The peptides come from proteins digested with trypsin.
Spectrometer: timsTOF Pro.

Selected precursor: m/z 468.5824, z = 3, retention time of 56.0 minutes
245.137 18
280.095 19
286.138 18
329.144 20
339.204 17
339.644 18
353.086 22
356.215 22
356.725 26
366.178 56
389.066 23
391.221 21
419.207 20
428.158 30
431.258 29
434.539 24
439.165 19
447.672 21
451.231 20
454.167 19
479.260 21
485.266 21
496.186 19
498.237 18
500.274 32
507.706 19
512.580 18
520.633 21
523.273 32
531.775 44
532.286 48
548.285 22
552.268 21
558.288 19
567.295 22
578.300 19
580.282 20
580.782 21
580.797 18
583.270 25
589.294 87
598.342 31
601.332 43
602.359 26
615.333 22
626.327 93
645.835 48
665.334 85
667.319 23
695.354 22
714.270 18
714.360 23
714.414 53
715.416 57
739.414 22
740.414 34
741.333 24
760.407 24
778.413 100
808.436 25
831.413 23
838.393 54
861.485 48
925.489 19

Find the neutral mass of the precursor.
1402.725 Da, the result of (m/z minus 1.00728) times 3.

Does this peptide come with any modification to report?
Yes - oxidation on M8.

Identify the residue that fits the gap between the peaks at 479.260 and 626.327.
Taking the difference yields 147.067, in agreement with phenylalanine (F), residue mass 147.068.

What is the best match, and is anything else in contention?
{"LLDHFLSM(+15.99)GINK": "almost certain, 99%"}

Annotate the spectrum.
778.413 = y7, 626.327 = b5, 589.294 = y10++, 665.334 = y6, 366.178 = internal LDH, 714.414 = y7-CH4SO, 861.485 = y8-CH4SO, 645.835 = y11++, 531.775 = y9++, 601.332 = y6-CH4SO, 431.258 = y4, 808.436 = b7-H2O, 760.407 = y7-H2O, 739.414 = b6, 479.260 = b4, 580.782 = y10-NH3++, 580.282 = y10-H2O++, 578.300 = y5, 925.489 = y8

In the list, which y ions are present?
y4, y5, y6, y7, y8, y9, y10 and y11.

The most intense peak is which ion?
Peak m/z 778.413 -> y7: the last 7 residues (LSMGINK), charge 1+.